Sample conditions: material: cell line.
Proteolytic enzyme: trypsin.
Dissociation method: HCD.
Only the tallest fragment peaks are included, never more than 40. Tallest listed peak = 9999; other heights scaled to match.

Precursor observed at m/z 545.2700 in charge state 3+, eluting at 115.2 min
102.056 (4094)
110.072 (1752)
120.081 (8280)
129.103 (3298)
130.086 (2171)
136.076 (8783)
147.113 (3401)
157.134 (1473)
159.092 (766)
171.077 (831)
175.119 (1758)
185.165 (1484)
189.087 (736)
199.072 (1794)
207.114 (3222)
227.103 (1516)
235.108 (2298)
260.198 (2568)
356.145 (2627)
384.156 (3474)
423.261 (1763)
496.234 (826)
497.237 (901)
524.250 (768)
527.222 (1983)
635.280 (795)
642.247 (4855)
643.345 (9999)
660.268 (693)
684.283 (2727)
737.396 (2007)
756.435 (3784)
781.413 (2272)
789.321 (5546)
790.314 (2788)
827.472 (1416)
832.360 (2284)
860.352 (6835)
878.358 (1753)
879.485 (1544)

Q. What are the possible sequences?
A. ESGDRN[+0.9840]FAIGYYLK
Assignment confidence: 0.99

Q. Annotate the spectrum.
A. 102.056: a1; 120.081: Imm-F; 129.103: y1-H2O; 130.086: y1-NH3; 136.076: Imm-Y; 147.113: y1; 189.087: a2; 199.072: b2-H2O; 260.198: y2; 384.156: GYY internal; 423.261: y3; 496.234: b9++; 527.222: b5-H2O; 642.247: b6-H2O; 643.345: y5; 660.268: b6; 756.435: y6; 789.321: b7-H2O; 790.314: b7-NH3; 827.472: y7; 860.352: b8-H2O; 878.358: b8

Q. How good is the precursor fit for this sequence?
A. The deviation from the calculated m/z of 545.2667 is +6.0 ppm.